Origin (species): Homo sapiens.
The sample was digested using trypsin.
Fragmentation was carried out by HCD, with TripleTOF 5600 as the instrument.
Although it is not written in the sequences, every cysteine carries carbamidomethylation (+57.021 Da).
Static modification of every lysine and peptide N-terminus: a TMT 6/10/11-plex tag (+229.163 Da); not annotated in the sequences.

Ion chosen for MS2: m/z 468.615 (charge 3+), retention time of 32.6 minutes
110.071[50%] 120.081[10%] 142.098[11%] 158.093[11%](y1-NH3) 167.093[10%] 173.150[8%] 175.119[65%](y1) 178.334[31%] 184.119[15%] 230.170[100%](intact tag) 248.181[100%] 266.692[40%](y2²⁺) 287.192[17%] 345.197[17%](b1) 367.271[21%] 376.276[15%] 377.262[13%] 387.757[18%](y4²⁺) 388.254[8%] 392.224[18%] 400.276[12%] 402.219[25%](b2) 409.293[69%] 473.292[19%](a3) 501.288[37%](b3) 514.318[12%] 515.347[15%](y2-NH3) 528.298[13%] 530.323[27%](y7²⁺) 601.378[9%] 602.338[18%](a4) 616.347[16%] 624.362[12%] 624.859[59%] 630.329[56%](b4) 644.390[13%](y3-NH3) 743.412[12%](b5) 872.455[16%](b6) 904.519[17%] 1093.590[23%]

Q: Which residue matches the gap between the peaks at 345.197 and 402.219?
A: The peaks are 57.022 apart, matching glycine (G) with residue mass 57.021.

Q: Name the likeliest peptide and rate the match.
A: DGVEIEKR (confidence 0.99)

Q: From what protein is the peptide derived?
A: Titin (TTN, Q8WZ42), residues 28922 to 28929.

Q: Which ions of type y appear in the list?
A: y1, y2, y4 and y7.

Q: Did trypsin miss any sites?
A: 1; cleavage was missed after K7.

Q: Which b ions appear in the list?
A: b1, b2, b3, b4, b5 and b6.